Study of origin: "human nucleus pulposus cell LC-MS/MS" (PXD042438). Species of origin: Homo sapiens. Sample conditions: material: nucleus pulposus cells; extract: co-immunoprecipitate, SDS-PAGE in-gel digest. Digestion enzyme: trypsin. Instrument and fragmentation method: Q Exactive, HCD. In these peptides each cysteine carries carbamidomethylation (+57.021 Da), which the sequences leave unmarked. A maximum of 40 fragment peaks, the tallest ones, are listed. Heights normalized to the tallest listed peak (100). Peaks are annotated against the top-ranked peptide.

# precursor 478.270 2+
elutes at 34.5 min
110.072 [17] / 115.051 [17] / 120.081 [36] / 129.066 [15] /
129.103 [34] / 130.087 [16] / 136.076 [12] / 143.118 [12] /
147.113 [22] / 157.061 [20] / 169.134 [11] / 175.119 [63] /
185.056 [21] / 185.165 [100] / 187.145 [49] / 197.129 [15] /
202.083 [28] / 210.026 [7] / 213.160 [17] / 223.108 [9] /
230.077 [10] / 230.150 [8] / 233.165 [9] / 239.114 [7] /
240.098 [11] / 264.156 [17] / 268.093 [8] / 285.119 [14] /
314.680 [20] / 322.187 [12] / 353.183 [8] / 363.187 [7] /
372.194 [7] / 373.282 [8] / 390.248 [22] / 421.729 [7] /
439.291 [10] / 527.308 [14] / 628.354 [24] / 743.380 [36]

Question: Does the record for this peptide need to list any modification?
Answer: No, there is none to report.

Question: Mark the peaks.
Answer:
a2	185.165
y1	175.119
y6	743.380
y5	628.354
y3	390.248
y5^2+	314.680
H immonium	110.072
b2	213.160
y4^2+	264.156
y4	527.308
y7^2+	421.729
y6-H2O^2+	363.187
y6^2+	372.194
internal TH	239.114

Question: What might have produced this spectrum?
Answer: LVDTHSKR, probability 0.99

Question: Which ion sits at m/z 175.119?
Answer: m/z: 175.119 | Ion: y1 | Description: the last residue (R), charge 1+